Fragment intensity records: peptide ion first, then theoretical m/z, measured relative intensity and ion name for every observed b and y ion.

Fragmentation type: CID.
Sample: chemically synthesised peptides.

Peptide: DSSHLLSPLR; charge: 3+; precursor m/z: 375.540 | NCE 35
• 175.119 → 35 y1
• 193.132 → 49 y3++
• 203.066 → 15 b2
• 236.648 → 34 y4++
• 270.624 → 3 b5++
• 288.203 → 15 y2
• 290.098 → 1 b3
• 293.190 → 3 y5++
• 327.166 → 60 b6++
• 349.732 → 4 y6++
• 385.256 → 100 y3
• 418.261 → 5 y7++
• 419.209 → 3 b8++
• 427.157 → 3 b4
• 461.777 → 80 y8++
• 472.288 → 73 y4
• 475.751 → 2 b9++
• 505.293 → 25 y9++
• 540.241 → 4 b5
• 585.372 → 4 y5
• 653.325 → 14 b6
• 698.456 → 2 y6
• 740.357 → 10 b7

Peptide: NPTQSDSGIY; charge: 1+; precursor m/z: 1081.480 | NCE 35
• 441.209 → 7 b4
• 528.241 → 4 b5
• 641.278 → 2 y6
• 643.268 → 12 b6
• 730.300 → 8 b7
• 769.336 → 18 y7
• 787.322 → 14 b8
• 870.384 → 5 y8
• 900.406 → 100 b9
• 967.437 → 18 y9

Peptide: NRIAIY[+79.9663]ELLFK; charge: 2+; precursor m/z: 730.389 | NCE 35
• 271.151 → 20 b2
• 294.181 → 32 y2
• 384.235 → 24 b3
• 406.197 → 2 b6++
• 407.265 → 13 y3
• 455.272 → 15 b4
• 470.718 → 10 b7++
• 503.256 → 2 y7++
• 520.349 → 19 y4
• 527.260 → 10 b8++
• 538.775 → 1 y8++
• 568.357 → 16 b5
• 583.802 → 7 b9++
• 595.317 → 4 y9++
• 649.392 → 6 y5
• 657.336 → 4 b10++
• 673.368 → 14 y10++
• 811.386 → 4 b6
• 892.422 → 13 y6
• 940.429 → 43 b7
• 1005.506 → 19 y7
• 1053.513 → 47 b8
• 1076.543 → 73 y8
• 1166.597 → 100 b9
• 1189.627 → 27 y9
• 1313.665 → 40 b10

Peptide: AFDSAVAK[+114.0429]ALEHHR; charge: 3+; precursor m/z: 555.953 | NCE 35
• 219.113 → 6 b2
• 334.140 → 3 b3
• 421.172 → 1 b4
• 449.237 → 2 y3
• 492.209 → 2 b5
• 502.773 → 2 y7++
• 538.291 → 12 y8++
• 544.790 → 2 b10++
• 578.279 → 1 y4
• 587.826 → 19 y9++
• 591.277 → 2 b6
• 623.344 → 11 y10++
• 662.314 → 1 b7
• 666.860 → 16 y11++
• 677.841 → 1 b12++
• 724.374 → 100 y12++
• 746.371 → 1 b13++
• 797.908 → 5 y13++